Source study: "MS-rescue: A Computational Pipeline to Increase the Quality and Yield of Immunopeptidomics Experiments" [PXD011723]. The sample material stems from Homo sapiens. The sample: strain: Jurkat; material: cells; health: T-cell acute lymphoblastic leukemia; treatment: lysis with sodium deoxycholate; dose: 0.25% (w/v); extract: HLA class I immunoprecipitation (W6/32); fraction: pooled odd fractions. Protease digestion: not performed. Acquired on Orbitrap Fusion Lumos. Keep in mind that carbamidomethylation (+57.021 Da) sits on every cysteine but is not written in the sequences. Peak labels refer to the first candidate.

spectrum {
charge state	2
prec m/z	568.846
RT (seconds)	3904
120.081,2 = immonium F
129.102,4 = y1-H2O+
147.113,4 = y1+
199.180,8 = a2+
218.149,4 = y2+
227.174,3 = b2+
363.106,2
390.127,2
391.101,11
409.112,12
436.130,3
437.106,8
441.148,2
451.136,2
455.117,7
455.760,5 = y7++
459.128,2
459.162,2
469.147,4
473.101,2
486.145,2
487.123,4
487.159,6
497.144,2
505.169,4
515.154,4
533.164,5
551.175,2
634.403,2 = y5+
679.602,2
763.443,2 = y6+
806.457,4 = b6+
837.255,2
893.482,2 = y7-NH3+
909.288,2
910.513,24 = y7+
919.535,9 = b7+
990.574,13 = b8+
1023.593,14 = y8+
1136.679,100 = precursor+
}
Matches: {"LLFERFIAK": "99%"}
Theoretical neutral mass: 1135.6754 Da; Matched intensity: 68%; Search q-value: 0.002; From protein: Ceramide synthase 5 (CERS5, Q8N5B7); Precursor neutral mass: 1135.677 Da; Residues whose order the peaks leave open: R5-F6